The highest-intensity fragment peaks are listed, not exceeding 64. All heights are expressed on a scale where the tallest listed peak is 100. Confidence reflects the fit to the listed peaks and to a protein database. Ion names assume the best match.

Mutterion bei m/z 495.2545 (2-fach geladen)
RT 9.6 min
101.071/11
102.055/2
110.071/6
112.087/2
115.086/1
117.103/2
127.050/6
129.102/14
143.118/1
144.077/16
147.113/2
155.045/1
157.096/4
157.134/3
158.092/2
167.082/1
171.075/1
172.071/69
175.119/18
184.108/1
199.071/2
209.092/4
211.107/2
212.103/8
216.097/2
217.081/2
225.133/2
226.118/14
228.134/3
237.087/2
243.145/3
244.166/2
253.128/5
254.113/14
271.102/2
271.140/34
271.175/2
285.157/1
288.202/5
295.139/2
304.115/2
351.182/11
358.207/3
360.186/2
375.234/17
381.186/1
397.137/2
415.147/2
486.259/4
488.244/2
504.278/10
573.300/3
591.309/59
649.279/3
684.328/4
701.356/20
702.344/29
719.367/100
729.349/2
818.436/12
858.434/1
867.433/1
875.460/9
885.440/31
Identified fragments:
- 101.071: Imm-Q
- 102.055: Imm-E
- 112.087: Imm-R-NH3
- 129.102: internal GV-CO
- 144.077: a2
- 155.045: b2-NH3
- 157.096: internal GV
- 158.092: y1-NH3
- 172.071: b2
- 175.119: y1
- 199.071: internal SE-H2O
- 216.097: internal QS
- 217.081: internal SE
- 228.134: internal VQ
- 243.145: a3
- 253.128: b3-H2O
- 254.113: b3-NH3
- 271.140: b3
- 271.175: y2-NH3
- 285.157: internal GVQ
- 288.202: y2
- 304.115: internal SES
- 351.182: y6-H2O++
- 358.207: y3-NH3
- 360.186: y6++
- 375.234: y3
- 381.186: b4-H2O
- 504.278: y4
- 573.300: y5-H2O
- 591.309: y5
- 701.356: y6-H2O
- 702.344: y6-NH3
- 719.367: y6
- 818.436: y7
- 858.434: y8-NH3
- 875.460: y8
Top candidate: NGVQSESLR
Chance of being right: 0.99
Modified residues: none
Chemical formula: C39H68N14O16
Theoretical neutral mass: 988.4938 Da
Precursor error: +0.7 ppm
Bonds covered: 8 of 8

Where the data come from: The peptides come from proteins digested with trypsin. Run on Orbitrap Exploris 480.